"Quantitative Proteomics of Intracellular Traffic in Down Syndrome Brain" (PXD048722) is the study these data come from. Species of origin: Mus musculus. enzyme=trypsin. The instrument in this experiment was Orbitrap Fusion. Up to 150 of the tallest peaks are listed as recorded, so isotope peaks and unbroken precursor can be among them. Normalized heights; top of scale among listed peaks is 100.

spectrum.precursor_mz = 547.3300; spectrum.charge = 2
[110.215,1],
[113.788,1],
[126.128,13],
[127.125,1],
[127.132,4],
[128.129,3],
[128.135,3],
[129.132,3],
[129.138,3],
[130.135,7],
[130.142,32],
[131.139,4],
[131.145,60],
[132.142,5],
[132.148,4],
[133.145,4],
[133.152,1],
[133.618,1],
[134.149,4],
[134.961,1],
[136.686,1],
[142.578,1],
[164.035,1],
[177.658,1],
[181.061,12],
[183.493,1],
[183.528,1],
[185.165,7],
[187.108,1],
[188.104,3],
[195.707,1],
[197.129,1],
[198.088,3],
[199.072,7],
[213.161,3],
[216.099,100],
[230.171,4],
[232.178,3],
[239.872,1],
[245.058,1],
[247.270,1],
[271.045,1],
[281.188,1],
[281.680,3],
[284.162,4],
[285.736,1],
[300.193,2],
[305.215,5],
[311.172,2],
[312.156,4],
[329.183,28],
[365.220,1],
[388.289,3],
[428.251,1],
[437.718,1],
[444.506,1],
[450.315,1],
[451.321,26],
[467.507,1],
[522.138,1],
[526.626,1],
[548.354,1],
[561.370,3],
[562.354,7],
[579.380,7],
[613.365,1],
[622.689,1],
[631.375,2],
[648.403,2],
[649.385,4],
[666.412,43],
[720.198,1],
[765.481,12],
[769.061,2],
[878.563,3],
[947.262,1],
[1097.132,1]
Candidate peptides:
#1 SQLVSQK(tmtpro)	very high, 99%
Modified residues: a TMTpro tag on K7
Elemental formula: C41[13C]7H85N11[15N]2O15
Precursor error: -0.8 ppm
Share of listed intensity explained: 87%
Bonds covered: 5 of 6
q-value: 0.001
From protein: Unconventional myosin-Va (Myo5a, Q99104)
Position in protein: 1271-1277
Organism: Mus musculus
Precursor neutral mass: 1092.645 Da
Order taken from the database: S1-Q2
Interpreted peaks: 126.128: reporter ion | 127.125: reporter ion | 127.132: reporter ion | 128.129: reporter ion | 128.135: reporter ion | 129.132: reporter ion | 129.138: reporter ion | 130.135: reporter ion | 130.142: reporter ion | 131.139: reporter ion | 131.145: reporter ion | 132.142: reporter ion | 132.148: reporter ion | 133.145: reporter ion | 133.152: reporter ion | 134.149: reporter ion | 185.165: internal-LV-CO | 187.108: internal-VS | 188.104: a2 | 198.088: b2-H2O | 199.072: b2-NH3 | 213.161: internal-LV | 216.099: b2 | 300.193: internal-LVS | 305.215: whole tag | 311.172: b3-H2O | 312.156: b3-NH3 | 329.183: b3 | 428.251: b4 | 451.321: y1 | 561.370: y2-H2O | 562.354: y2-NH3 | 579.380: y2 | 648.403: y3-H2O | 649.385: y3-NH3 | 666.412: y3 | 765.481: y4 | 878.563: y5